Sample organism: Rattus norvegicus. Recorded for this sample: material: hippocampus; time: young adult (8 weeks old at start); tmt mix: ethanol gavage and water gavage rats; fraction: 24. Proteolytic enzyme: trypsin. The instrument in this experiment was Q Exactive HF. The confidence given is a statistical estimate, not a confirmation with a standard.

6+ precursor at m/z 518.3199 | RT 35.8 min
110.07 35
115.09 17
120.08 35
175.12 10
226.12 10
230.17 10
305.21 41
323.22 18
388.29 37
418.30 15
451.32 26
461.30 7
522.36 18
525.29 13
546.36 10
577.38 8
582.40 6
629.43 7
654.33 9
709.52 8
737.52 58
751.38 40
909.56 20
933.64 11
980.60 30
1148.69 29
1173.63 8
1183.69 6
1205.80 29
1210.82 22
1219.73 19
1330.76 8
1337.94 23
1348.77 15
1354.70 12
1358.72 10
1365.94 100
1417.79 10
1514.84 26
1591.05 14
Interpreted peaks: 175.12 (y1), 525.29 (y4), 654.33 (y5), 751.38 (y6), 1183.69 (y7), 1330.76 (y8), 1417.79 (y9), 1514.84 (y10), 737.52 (b1), 933.64 (b3), 1365.94 (b4), 1591.05 (b6), 709.52 (a1), 1337.94 (a4), 226.12 (internal PQ), 629.43 (internal PVK[TMTpro]), 110.07 (imm(H)), 120.08 (imm(F)), 305.21 (cleaved tag)
Possible identities:
1. [TMTpro]-K[TMTpro]PVK[TMTpro]PQPSFK[TMTpro]PENHVR: secure, 99%
PTMs: a TMTpro tag on the N-terminus, a TMTpro tag on K1, a TMTpro tag on K4 and a TMTpro tag on K10 | Chemical formula: C118[13C]28H238N30[15N]8O34 | Theoretical neutral mass: 3103.8765 Da | Error: -0.2 ppm | Bond coverage: 11 of 15 | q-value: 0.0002 | Neutral mass: 3103.876 Da | Order not shown by the fragments: P2-V3, P5-Q6, N13-V15